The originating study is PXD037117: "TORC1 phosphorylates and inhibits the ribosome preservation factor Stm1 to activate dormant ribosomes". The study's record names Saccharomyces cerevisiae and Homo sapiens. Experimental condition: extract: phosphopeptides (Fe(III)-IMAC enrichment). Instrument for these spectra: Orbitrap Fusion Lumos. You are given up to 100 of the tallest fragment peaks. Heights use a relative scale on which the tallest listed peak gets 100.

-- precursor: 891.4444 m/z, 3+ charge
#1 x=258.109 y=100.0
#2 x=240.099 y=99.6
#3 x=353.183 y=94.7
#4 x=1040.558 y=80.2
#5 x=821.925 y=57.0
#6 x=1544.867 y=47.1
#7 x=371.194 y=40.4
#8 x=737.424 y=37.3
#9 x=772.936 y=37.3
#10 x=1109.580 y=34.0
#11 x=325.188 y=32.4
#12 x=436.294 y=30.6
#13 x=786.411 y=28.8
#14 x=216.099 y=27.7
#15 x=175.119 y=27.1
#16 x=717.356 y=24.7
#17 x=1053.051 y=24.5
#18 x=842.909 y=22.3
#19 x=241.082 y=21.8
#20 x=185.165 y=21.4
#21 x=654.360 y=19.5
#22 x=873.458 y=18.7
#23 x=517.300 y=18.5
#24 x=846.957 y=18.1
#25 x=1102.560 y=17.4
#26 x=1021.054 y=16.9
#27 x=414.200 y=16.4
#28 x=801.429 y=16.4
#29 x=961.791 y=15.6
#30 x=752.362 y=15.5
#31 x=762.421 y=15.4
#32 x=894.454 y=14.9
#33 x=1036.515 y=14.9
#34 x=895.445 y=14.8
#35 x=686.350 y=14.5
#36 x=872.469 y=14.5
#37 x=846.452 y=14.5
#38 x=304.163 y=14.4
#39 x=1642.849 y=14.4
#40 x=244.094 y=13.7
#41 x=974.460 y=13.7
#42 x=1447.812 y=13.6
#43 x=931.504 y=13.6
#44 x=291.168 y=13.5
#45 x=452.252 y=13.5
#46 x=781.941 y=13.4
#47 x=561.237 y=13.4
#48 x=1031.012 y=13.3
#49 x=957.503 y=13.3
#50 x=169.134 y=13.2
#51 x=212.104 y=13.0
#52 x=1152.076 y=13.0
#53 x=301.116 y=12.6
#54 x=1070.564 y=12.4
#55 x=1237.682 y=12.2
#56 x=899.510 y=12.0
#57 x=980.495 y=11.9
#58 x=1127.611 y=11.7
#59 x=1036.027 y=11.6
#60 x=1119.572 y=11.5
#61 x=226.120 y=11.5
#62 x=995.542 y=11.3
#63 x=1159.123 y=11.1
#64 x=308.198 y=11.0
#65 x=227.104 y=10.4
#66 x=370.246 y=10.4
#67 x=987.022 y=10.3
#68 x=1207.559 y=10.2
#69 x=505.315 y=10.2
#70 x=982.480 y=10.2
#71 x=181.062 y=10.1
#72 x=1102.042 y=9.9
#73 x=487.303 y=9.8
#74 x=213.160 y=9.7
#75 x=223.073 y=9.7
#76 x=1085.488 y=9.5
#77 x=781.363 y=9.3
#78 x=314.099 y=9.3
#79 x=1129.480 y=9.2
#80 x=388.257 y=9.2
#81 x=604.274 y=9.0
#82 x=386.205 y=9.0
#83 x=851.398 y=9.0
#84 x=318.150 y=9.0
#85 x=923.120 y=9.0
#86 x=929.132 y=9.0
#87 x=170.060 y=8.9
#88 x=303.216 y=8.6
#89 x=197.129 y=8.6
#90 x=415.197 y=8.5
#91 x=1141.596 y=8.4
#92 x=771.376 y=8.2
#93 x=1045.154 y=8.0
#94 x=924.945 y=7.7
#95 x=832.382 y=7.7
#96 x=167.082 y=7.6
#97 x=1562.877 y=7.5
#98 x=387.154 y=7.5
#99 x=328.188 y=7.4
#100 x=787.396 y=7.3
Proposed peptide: EQLVDQGIM[Oxidation]PPLKS[Phospho]PAAFHEQIK - high
Modifications: oxidation on M9 and phosphorylation on S14
Elemental formula: C116H187N30O38PS
Error: +1.2 ppm
Share of listed intensity explained: 59%
Interpreted peaks: 258.109 = b2 | 240.099 = b2-H2O | 353.183 = b3-H2O | 1040.558 = y9 | 821.925 = y14²⁺ | 1544.867 = y14-H3PO4 | 371.194 = b3 | 772.936 = y14-H3PO4²⁺ | 1109.580 = y10-H3PO4 | 436.294 = int(PPLK) | 216.099 = int(DQ-CO) | 1053.051 = y19-H3PO4²⁺ | 241.082 = b2-NH3 | 185.165 = int(LV-CO) | 654.360 = y5 | 517.300 = y4 | 846.957 = y15-H3PO4²⁺ 13C | 1102.560 = y19²⁺ 13C | 414.200 = int(DQGI) | 801.429 = y6 | 752.362 = b7-H2O | 895.445 = y15²⁺ | 872.469 = y7 | 846.452 = y15-H3PO4²⁺ | 1642.849 = y14 | 244.094 = int(DQ) | 931.504 = y17-H3PO4²⁺ | 452.252 = b4-H2O | 301.116 = int(DQG) | 1237.682 = y11-H3PO4 | 980.495 = y17²⁺ | 995.542 = y18-H3PO4²⁺ | 1159.123 = y21-H3PO4²⁺ | 308.198 = int(PPL) | 370.246 = y3-H2O | 1207.559 = y10 | 1102.042 = y19²⁺ | 213.160 = int(LV) | 388.257 = y3 | 318.150 = int(GIM[Oxidation]) | 415.197 = int(GIM[Oxidation]P) | 328.188 = int(LVD)